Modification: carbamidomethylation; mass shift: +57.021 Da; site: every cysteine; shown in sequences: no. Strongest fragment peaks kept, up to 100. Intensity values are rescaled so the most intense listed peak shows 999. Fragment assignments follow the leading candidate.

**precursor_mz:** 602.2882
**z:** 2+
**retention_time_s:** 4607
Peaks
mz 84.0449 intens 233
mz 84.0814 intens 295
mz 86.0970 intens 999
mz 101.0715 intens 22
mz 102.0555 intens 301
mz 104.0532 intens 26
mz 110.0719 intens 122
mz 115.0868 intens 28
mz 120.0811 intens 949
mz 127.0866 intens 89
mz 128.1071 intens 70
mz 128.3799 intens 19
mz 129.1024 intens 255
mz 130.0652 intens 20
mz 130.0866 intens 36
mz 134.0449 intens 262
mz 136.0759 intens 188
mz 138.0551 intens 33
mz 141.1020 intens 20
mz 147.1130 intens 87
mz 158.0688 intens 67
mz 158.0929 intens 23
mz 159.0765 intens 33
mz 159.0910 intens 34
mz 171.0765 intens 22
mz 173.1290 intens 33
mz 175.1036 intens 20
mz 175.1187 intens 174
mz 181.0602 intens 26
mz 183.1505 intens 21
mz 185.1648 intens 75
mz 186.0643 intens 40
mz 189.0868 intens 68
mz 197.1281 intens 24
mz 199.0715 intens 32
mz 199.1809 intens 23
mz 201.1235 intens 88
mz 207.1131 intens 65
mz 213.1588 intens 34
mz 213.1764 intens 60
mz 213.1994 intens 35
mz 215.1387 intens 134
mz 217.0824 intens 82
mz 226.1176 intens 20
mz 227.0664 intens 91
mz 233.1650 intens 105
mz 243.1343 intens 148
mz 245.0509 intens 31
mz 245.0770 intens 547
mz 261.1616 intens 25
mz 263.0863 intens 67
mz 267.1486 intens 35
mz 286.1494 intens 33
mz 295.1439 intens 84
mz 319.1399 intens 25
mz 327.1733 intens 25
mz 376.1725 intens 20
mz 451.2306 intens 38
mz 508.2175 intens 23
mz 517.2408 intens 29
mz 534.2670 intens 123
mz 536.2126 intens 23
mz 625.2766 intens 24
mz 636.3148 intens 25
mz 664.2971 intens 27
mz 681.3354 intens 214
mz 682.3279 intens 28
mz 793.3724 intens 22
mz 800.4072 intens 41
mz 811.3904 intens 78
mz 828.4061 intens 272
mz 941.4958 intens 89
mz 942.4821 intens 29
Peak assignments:
ion	m/z
immonium E-H2O	84.0449
immonium K-NH3	84.0814
immonium L/I	86.0970
immonium E	102.0555
immonium F	120.0811
y1	134.0449
internal LE-CO	215.1387
internal FL-CO	233.1650
internal LE	243.1343
y2-H2O	245.0770
internal FL	261.1616
y2	263.0863
internal FF-CO	267.1486
internal FF	295.1439
internal GNF	319.1399
y3	376.1725
b5-NH3	517.2408
b5	534.2670
b6	681.3354
a7	800.4072
b7	828.4061
b8	941.4958
Ranking:
#1 KSGNFFFLED: 99%
Theoretical neutral mass: 1202.5608 Da
Precursor error: +0.9 ppm
Explained intensity: 66%

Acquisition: The biological source of the sample is Dreissena polymorpha. Proteins run briefly into SDS-PAGE, excised as a single band, trypsin digested; peptides analysed by LC-MS/MS on a Q Exactive HF. Cleavage enzyme: trypsin.